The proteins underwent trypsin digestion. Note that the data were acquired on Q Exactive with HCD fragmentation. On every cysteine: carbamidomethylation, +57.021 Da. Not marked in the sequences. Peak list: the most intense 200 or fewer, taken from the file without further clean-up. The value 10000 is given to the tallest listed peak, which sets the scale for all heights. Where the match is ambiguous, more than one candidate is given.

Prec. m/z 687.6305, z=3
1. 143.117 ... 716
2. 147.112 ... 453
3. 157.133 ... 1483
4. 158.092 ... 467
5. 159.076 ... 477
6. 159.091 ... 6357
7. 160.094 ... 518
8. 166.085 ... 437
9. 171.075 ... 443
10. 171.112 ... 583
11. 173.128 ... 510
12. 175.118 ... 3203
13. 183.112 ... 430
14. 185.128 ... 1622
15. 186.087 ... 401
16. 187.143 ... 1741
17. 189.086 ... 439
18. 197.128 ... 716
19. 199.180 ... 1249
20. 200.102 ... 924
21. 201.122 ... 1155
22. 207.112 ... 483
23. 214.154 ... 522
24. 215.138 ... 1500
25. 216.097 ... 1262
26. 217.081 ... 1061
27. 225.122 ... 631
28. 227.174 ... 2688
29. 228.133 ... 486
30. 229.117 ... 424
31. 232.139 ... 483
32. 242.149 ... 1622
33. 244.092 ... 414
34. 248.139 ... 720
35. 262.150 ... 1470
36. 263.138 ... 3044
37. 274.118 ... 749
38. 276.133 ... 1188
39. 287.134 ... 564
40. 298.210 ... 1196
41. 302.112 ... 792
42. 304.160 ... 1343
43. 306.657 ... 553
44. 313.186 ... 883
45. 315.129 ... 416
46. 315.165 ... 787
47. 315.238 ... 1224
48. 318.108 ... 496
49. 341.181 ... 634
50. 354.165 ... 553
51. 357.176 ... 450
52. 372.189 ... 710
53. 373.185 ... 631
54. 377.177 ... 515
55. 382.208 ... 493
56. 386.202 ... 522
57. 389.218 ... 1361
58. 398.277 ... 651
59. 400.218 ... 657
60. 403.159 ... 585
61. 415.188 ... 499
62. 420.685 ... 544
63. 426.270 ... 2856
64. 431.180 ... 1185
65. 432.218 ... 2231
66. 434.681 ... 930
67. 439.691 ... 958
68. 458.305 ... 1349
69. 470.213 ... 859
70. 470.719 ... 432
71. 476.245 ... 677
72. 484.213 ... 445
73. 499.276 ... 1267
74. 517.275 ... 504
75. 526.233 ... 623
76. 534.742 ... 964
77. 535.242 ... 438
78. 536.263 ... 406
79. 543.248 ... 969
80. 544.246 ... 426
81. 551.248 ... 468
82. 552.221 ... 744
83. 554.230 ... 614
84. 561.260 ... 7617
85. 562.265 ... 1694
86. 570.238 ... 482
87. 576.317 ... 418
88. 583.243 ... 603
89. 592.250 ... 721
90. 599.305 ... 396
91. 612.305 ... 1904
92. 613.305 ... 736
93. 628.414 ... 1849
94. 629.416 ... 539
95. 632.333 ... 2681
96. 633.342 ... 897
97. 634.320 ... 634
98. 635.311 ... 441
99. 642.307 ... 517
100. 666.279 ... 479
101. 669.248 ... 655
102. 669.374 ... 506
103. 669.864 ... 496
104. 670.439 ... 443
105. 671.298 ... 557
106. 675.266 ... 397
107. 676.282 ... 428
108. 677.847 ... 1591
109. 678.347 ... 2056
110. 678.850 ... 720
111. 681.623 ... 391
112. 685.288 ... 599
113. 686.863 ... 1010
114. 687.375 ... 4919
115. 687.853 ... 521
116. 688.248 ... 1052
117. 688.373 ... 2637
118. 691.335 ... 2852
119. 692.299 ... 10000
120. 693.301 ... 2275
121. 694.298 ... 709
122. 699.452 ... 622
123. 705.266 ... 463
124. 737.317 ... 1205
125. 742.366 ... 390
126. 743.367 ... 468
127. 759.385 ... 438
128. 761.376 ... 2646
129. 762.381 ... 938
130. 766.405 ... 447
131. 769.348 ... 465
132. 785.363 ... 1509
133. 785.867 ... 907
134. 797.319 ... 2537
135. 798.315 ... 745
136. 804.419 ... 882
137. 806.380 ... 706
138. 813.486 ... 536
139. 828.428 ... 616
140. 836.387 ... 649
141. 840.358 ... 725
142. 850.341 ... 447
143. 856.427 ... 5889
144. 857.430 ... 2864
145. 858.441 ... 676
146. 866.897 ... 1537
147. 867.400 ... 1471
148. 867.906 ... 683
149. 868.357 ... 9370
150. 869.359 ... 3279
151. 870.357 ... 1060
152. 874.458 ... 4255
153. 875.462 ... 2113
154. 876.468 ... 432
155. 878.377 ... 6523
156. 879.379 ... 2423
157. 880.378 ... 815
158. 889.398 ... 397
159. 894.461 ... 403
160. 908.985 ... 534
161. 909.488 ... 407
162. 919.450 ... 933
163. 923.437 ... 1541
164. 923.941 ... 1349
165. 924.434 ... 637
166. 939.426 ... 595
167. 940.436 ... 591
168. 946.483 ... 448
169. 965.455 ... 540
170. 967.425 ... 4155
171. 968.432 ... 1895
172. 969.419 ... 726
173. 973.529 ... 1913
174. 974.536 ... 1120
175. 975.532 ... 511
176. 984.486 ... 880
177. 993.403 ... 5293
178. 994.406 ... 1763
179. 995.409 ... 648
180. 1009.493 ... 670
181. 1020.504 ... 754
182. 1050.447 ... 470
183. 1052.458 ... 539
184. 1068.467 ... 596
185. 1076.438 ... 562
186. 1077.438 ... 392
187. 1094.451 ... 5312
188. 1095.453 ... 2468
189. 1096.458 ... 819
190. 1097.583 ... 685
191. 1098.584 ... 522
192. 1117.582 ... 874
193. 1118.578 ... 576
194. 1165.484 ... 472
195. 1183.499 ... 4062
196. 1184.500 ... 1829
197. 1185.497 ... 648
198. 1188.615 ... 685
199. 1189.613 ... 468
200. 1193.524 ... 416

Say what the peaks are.
y1 (175.118), y2 (304.160), y3 (432.218), y4 (561.260), y5 (692.299), y6 (878.377), y6^2 (439.691), y7 (993.403), y8 (1094.451), y9 (1193.524), b3 (318.108), b5 (554.230), b8 (797.319), b9 (868.357), b9^2 (434.681), b10 (967.425), b10^2 (484.213), b11 (1068.467), b11^2 (534.742), b12 (1183.499), b12^2 (592.250), b13^2 (685.288), y1-NH3 (158.092), y2-NH3 (287.134), y3-NH3 (415.188), y4-H2O (543.248), y5-NH3 (675.266), y6-NH3^2 (431.180), y8-H2O (1076.438), b9-H2O (850.341), b12-H2O (1165.484), b12-H2O^2 (583.243), b13-H2O^2 (676.282), a9 (840.358), a10 (939.426), precursor-H2O^3 (681.623), AV-CO internal (143.117), AV internal (171.112), VT-CO internal (173.128), VT-H2O internal (183.112), TD-CO internal (189.086), GAA internal (200.102), VT internal (201.122), TD internal (217.081), EV internal (229.117), AAV internal (242.149), DGA internal (244.092), DW-CO internal (274.118), DW internal (302.112), DGAA internal (315.129), TDW internal (403.159), Imm-W (159.091), Imm-W iso1 (160.094), b11^2 iso1 (535.242), y4 iso1 (562.265), y5 iso1 (693.301), y5 iso2 (694.298), b9 iso1 (869.359), b9 iso2 (870.357), y6 iso1 (879.379), y6 iso2 (880.378), a10 iso1 (940.436), b10 iso1 (968.432), y7 iso1 (994.406), y7 iso2 (995.409), y8-H2O iso1 (1077.438), y8 iso1 (1095.453), y8 iso2 (1096.458), b12 iso1 (1184.500), b12 iso2 (1185.497)

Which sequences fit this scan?
  MGEVHDGAAVTDWMEQER, very high